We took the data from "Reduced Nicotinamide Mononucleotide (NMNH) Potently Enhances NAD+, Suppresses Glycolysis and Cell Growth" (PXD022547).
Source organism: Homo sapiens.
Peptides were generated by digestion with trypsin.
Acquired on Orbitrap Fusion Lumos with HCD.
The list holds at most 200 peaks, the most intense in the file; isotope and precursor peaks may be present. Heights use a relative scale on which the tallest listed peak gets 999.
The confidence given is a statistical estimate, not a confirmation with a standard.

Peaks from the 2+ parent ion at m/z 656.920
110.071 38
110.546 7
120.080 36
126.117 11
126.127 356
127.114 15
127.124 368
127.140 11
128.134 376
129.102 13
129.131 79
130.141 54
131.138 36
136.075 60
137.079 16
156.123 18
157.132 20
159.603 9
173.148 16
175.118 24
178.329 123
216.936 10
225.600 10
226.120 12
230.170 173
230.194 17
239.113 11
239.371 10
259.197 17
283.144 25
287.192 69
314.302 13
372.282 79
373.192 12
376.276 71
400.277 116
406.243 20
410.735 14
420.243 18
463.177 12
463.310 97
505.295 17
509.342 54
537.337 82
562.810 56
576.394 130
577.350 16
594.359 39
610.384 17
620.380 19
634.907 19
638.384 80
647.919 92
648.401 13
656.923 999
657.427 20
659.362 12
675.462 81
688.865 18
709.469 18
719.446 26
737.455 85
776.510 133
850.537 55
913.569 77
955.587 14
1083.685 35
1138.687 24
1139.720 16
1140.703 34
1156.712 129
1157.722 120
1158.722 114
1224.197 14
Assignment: (+229.16)-GLHTVLSK(+229.16) (confidence 0.99)
Theoretical neutral mass: 1311.8280 Da; Intensity explained: 75%; Bond coverage: 7 of 7; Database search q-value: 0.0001; Protein match: Mid1-interacting protein 1 (MID1IP1, Q9NPA3); Precursor neutral mass: 1311.825 Da; Stretches of unproven order: none
Annotation: [(110.071, "imm(H)"), (126.117, "reporter"), (126.127, "reporter"), (127.124, "reporter"), (128.134, "reporter"), (129.131, "reporter"), (130.141, "reporter"), (131.138, "reporter"), (230.170, "cleaved tag"), (239.113, "internal-HT"), (259.197, "a1"), (287.192, "b1"), (372.282, "a2"), (376.276, "y1"), (400.277, "b2"), (463.310, "y2"), (509.342, "a3"), (537.337, "b3"), (576.394, "y3"), (638.384, "b4"), (647.919, "prec-H2O²⁺"), (656.923, "prec²⁺"), (657.427, "prec²⁺ M+1"), (675.462, "y4"), (719.446, "b5-H2O"), (737.455, "b5"), (776.510, "y5"), (850.537, "b6"), (913.569, "y6")]